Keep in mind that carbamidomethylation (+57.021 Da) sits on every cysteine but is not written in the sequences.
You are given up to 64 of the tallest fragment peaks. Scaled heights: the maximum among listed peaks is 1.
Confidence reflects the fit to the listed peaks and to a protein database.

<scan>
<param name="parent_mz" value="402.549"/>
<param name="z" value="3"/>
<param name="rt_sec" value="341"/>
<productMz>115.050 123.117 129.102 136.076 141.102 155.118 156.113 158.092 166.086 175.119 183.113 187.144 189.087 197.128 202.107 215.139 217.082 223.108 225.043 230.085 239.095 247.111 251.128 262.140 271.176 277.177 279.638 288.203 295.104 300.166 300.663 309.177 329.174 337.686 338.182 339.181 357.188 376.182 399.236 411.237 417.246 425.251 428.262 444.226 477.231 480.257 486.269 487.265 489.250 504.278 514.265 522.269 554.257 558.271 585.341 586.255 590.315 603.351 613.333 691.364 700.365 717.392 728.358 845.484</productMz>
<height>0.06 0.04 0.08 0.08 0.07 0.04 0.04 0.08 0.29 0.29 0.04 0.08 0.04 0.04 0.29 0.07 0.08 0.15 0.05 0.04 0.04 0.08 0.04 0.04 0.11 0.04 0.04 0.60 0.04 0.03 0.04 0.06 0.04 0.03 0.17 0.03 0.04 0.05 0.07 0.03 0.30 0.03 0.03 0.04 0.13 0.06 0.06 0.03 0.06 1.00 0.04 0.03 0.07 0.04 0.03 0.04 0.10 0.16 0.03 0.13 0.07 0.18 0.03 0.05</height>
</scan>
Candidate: VM(ox)K(gg)NVSEIR (firm, 99%)
Theoretical neutral mass: 1204.6234 Da | Organism: Mus musculus | Order not shown by the fragments: V1-M2
Assignments:
* 175.12 = y1
* 288.20 = y2
* 417.25 = y3
* 504.28 = y4
* 603.35 = y5
* 717.39 = y6
* 247.11 = b2
* 489.25 = b3
* 158.09 = y1-NH3
* 271.18 = y2-NH3
* 399.24 = y3-H2O
* 486.27 = y4-H2O
* 585.34 = y5-H2O
* 700.37 = y6-NH3
* 183.11 = b2-CH4SO
* 425.25 = b3-CH4SO
* 189.09 = internal SE-CO
* 217.08 = internal SE
* 357.19 = internal K(gg)N

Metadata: Taxon: Mus musculus. The protein sample was treated with trypsin for digestion. Acquisition: HCD on Orbitrap Fusion.